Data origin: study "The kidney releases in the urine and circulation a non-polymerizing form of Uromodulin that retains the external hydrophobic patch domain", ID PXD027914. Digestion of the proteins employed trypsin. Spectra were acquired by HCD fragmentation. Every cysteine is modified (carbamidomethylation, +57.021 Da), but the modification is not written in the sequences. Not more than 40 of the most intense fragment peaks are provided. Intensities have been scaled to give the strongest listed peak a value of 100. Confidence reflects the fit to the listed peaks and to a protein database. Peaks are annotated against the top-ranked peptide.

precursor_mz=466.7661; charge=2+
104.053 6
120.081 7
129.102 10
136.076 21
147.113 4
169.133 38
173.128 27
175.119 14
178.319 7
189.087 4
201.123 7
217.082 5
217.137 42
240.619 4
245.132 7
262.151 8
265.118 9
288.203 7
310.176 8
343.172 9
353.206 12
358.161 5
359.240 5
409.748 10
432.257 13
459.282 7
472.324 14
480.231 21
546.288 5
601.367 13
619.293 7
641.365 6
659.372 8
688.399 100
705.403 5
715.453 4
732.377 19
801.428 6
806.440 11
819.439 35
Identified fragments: 175.12 -> y1 +R; 288.20 -> y2 +I; 359.24 -> y3 +A; 472.32 -> y4 +I; 601.37 -> y5 +E; 688.40 -> y6 +S; 819.44 -> y7 +M; 245.13 -> b2 +IM; 801.43 -> y7-H2O; 217.14 -> a2; 189.09 -> internal SE-CO; 217.08 -> internal SE; 104.05 -> immonium M
Call: IMSEIAIR
Assignment confidence: favoured, 75%
Competing matches: IMSEIALR (outside chance, 25%)
These differ only by I and L, which have the same mass.
Likely interfering peptide: RADHIFIEELR/3 at m/z 466.92, with 343.17 -> b3; 480.23 -> b4; 546.29 -> y4; 659.37 -> y5; 806.44 -> y6